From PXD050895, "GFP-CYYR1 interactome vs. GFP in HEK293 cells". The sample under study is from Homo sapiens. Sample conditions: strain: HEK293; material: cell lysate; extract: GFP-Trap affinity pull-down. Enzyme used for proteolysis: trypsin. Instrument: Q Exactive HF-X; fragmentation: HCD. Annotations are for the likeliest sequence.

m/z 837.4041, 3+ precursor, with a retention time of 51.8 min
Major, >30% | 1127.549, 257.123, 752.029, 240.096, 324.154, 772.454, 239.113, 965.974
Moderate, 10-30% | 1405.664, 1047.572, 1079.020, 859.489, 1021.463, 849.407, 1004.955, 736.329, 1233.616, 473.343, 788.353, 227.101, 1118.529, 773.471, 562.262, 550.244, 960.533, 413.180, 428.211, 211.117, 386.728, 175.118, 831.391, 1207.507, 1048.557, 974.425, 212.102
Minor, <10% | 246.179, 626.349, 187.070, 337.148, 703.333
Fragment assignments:
- y2, 246.179
- y4, 473.343
- y7, 772.454
- y7(2+), 386.728
- y8, 859.489
- y9, 960.533
- y10, 1047.572
- y12, 1233.616
- y14, 1405.664
- y14(2+), 703.333
- y18(2+), 965.974
- y20(2+), 1079.020
- y21(2+), 1127.549
- y21(3+), 752.029
- b2, 257.123
- y21-H2O(2+), 1118.529
- b2-H2O, 239.113
- b2-NH3, 240.096
- b3-NH3, 337.148
- b5-H2O, 562.262
- b7-H2O, 788.353
- b8-H2O, 974.425
- p-H2O(3+), 831.391
- internal GE, 187.070
- internal PE, 227.101
- internal PPE, 324.154
- internal PEW, 413.180
- internal PSDK, 428.211
- internal PSDKVV, 626.349
- internal PPEPEW, 736.329
Putative peptide: QQPPEPEWIGDGESTSPSDKVVK, firm, 99%
Mods: none
Elemental formula: C109H168N28O40
Monoisotopic mass: 2509.1973 Da
Error: -2.7 ppm
Intensity explained: 85%
Cleavages seen: 11 of 22
Neutral mass: 2509.190 Da
Order not shown by the fragments: P4-E5, P6-I9, G10-D11, G12-E13, P17-D19, K20-V21, V22-K23